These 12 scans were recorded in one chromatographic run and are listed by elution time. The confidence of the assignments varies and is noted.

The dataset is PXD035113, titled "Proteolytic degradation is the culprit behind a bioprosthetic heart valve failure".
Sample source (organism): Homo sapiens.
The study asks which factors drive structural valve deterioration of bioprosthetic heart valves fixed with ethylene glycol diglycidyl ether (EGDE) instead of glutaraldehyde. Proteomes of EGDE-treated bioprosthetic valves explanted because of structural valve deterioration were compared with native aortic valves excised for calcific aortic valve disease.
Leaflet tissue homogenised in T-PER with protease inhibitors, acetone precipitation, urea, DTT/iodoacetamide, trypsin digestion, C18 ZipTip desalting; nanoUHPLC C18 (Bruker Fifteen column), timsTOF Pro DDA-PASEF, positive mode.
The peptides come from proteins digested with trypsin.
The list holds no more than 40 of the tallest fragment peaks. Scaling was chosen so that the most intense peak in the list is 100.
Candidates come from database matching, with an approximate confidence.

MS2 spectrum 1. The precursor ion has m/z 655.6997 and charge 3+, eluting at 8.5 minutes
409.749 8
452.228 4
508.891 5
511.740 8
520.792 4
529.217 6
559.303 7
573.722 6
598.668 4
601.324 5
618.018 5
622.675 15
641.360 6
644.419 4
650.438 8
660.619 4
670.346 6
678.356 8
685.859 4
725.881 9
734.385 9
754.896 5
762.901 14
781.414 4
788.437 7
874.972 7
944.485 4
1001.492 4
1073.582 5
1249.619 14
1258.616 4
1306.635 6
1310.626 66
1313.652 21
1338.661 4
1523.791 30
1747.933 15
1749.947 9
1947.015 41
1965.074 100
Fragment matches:
b8-H2O^2+	409.749
y16^3+	622.675
y11^2+	678.356
b14^2+	788.437
y10	1258.616
y11-NH3	1338.661
y13	1523.791
b15	1747.933
parent	1965.074
Rank 1: VTIKPAPETEKRPQD[Carbamidomethyl]AK (10%); else VTIKPAPETEK[Carbamidomethyl]RPQDAK (10%); else VTIKPAPETE[Carbamidomethyl]KRPQDAK (5%); else VTIKPAPE[Carbamidomethyl]TEKRPQDAK (5%)
Observed mass: 1964.077 Da

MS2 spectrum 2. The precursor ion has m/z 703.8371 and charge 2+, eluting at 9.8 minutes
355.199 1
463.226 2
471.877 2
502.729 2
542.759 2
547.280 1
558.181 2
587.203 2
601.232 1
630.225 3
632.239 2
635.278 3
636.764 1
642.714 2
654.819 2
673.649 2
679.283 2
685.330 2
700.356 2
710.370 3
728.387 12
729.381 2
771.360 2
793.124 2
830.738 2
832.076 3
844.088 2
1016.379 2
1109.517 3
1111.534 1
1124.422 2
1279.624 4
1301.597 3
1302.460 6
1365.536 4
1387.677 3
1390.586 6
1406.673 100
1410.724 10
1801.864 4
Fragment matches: none
Rank 1: unidentified
Observed mass: 1405.660 Da

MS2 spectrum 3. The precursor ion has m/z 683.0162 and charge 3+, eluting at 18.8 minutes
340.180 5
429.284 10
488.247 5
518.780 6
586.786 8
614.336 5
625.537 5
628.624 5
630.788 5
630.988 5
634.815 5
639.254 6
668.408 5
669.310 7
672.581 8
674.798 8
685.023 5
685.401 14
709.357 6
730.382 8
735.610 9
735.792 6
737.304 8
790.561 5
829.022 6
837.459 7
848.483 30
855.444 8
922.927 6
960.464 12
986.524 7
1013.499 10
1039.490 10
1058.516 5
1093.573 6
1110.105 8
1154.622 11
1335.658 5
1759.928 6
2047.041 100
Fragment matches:
y4	429.284
b6	614.336
y6	685.401
b10	1013.499
y15	1759.928
parent	2047.041
Rank 1: ASQ[Deamidated]GIRNDLGWYQQKPGK (35%); else ASQGIRN[Deamidated]DLGWYQQKPGK (30%)
Observed mass: 2046.027 Da

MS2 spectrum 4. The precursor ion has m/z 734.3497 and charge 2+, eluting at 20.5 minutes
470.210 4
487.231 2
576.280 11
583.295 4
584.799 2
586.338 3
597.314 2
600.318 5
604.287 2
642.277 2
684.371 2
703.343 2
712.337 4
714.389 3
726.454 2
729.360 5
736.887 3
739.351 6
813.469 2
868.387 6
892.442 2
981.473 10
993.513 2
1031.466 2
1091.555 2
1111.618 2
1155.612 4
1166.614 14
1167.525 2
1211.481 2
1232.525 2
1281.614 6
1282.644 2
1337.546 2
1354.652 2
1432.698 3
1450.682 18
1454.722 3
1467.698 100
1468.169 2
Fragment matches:
b4-NH3	470.210
b4	487.231
y5	576.280
b5-NH3	583.295
b5	600.318
b6-NH3	712.337
b6	729.360
y6	739.351
y7	868.387
y8	981.473
y9-H2O	1091.555
b10-H2O	1232.525
y11	1281.614
parent	1467.698
Rank 1: WDGKLEYPTC[Carbamidomethyl]AK (90%)
Modified residues: carbamidomethylation on C10
Molecular formula: C66H98N16O20S
Observed mass: 1466.685 Da
Order not shown by the fragments: D2-K4, P8-K12

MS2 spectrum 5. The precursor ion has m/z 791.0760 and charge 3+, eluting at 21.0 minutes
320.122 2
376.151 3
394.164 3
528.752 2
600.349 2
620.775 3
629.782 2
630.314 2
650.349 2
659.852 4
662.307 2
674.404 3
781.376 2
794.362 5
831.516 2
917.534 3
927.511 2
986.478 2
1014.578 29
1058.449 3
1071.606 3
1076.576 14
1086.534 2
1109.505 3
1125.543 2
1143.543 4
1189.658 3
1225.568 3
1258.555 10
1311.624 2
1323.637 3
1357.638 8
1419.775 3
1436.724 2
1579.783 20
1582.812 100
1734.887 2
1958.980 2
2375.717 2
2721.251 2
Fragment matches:
b10^2+	528.752
b12-H2O^2+	620.775
b12^2+	629.782
y6	674.404
y9	917.534
y10	1014.578
b11	1143.543
b12	1258.555
b13	1357.638
Rank 1: [Carbamidomethyl]-VTTVASHTSDSDVPSGVTEVVVK (20%); else VTTVASH[Carbamidomethyl]TSDSDVPSGVTEVVVK (15%); else VTTVASHTSD[Carbamidomethyl]SDVPSGVTEVVVK (5%)
Observed mass: 2370.206 Da

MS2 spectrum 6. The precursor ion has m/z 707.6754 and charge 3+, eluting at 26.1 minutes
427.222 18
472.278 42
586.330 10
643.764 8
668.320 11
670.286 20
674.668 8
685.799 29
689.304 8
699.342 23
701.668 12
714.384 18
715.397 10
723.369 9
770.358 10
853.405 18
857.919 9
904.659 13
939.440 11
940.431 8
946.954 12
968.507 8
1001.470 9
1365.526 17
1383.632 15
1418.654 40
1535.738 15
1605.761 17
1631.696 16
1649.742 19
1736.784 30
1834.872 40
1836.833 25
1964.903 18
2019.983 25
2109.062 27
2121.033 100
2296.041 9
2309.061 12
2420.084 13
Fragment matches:
b4	427.222
y4	472.278
y12-NH3^2+	668.320
b6	670.286
parent-H2O^3+	701.668
y7	853.405
y8	940.431
y18-H2O^2+	1001.470
b15	1649.742
y18	2019.983
Rank 1: TPEVT[Dehydrated]C[Carbamidomethyl]VVVDVSHEDPEVK (15%); else TPEVTC[Carbamidomethyl]VVVD[Dehydrated]VSHEDPEVK (15%)
Observed mass: 2120.004 Da

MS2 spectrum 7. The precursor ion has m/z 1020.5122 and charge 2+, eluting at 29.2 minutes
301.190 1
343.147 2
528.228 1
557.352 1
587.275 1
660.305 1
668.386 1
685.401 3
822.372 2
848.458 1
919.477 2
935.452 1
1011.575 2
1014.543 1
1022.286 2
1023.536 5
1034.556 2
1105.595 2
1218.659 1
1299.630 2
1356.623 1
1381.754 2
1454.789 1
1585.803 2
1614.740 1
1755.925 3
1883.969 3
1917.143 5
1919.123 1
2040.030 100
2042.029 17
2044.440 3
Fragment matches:
y3	301.190
y5	557.352
y6-NH3	668.386
y6	685.401
b8	822.372
y7	848.458
b9	935.452
y8	1034.556
y9	1105.595
y10	1218.659
y11	1381.754
parent	2040.030
Rank 1: AS[Formyl]QGISSYLAWYQQKPGK (10%); else ASQGIS[Formyl]SYLAWYQQKPGK (10%); else ASQGISS[Formyl]YLAWYQQKPGK (10%)
Observed mass: 2039.010 Da

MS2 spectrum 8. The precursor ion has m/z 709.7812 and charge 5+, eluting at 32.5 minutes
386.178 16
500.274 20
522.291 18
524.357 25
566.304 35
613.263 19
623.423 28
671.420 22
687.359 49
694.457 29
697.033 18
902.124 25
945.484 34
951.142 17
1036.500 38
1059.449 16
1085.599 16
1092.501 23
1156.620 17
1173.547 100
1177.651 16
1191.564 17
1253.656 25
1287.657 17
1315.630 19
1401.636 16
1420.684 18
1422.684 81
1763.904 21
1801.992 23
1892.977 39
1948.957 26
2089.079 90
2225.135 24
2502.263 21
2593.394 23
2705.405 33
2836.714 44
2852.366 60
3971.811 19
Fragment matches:
b9^2+	522.291
b4	524.357
y5	566.304
b5	623.423
b6	694.457
y19^3+	697.033
y24^3+	902.124
y25^3+	951.142
b21-H2O^2+	1253.656
y17	1892.977
y19	2089.079
y22	2502.263
Rank 1: [Carbamidomethyl]-LKKPVAFSDYIHPVC[Carbamidomethyl]LPDRETAASLLQAGYK (30%)
Observed mass: 3543.870 Da

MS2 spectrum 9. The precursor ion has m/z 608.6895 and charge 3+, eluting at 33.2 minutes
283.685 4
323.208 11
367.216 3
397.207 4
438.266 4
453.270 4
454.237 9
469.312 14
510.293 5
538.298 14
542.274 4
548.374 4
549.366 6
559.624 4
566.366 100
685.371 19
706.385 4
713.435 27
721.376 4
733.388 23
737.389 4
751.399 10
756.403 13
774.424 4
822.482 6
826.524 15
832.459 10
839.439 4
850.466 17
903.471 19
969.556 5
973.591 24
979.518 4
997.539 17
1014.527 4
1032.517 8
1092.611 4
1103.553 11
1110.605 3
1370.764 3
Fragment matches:
b6-H2O	733.388
b6	751.399
b13-NH3^2+	774.424
Rank 1: C[Carbamidomethyl]HRAIITIC[Carbamidomethyl]RLIGIK (30%)
Observed mass: 1823.047 Da

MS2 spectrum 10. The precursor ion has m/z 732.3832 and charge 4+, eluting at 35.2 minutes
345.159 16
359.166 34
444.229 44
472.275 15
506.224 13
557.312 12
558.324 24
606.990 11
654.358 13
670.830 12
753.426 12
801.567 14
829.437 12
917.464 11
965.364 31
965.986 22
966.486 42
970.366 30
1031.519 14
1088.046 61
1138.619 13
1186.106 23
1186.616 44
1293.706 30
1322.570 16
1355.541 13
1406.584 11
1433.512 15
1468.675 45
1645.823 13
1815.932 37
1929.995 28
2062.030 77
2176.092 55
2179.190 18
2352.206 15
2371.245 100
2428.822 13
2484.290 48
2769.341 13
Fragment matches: none
Rank 1: no peptide assigned
Observed mass: 2925.504 Da

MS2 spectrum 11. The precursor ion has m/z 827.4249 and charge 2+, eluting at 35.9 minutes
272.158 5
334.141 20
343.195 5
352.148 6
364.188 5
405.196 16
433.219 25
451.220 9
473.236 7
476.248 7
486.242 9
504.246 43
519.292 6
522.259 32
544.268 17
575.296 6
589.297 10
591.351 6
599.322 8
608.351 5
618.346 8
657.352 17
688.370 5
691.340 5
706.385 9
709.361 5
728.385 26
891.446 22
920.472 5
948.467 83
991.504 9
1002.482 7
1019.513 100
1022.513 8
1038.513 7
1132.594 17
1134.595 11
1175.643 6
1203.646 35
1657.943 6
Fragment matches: none
Rank 1: no confident match
Observed mass: 1652.835 Da

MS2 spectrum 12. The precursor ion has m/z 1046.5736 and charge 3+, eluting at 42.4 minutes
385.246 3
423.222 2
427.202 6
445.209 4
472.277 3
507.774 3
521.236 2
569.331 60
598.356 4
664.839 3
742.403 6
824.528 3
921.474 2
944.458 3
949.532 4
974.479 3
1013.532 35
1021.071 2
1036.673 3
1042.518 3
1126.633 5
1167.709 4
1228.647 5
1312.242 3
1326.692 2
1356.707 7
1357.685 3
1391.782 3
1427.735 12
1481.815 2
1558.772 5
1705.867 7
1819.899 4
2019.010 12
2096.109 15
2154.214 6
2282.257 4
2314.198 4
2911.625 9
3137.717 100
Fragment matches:
y5	598.356
y7	824.528
y18^2+	1021.071
y9	1036.673
b19-H2O^2+	1042.518
y10	1167.709
y23^2+	1312.242
y19	2154.214
b21	2314.198
parent	3137.717
Rank 1: [Carbamidomethyl]-VAEGTQVLELPFKGDDITMVLILPKPEK (20%); else VAE[Carbamidomethyl]GTQVLELPFKGDDITMVLILPKPEK (10%)
Observed mass: 3136.699 Da